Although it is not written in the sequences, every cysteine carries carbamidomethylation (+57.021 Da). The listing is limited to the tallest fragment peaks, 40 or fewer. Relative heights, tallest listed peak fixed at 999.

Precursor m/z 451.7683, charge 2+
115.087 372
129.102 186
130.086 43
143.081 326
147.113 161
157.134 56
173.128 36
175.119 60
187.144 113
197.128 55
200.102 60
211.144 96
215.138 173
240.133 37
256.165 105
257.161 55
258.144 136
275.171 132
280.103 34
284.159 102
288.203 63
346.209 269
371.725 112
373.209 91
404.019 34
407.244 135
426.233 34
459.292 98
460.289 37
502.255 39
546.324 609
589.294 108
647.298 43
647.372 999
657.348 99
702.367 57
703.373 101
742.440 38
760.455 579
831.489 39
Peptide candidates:
- AALTSIAQK (confident)
Mods: none
Protein's organism: Homo sapiens
Assignments: 115.087 is a(2), 129.102 is y(1)-H2O, 130.086 is y(1)-NH3, 143.081 is b(2), 147.113 is y(1), 187.144 is int(LT-CO), 197.128 is int(LT-H2O), 200.102 is int(AQ), 215.138 is int(LT), 256.165 is b(3), 257.161 is y(2)-H2O, 258.144 is y(2)-NH3, 275.171 is y(2), 346.209 is y(3), 371.725 is y(7)-H2O++, 373.209 is int(ALTS), 407.244 is y(8)-H2O++, 426.233 is b(5)-H2O, 459.292 is y(4), 546.324 is y(5), 647.372 is y(6), 742.440 is y(7)-H2O, 760.455 is y(7), 831.489 is y(8)

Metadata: The material is from Homo sapiens. Note that fragmentation was by HCD.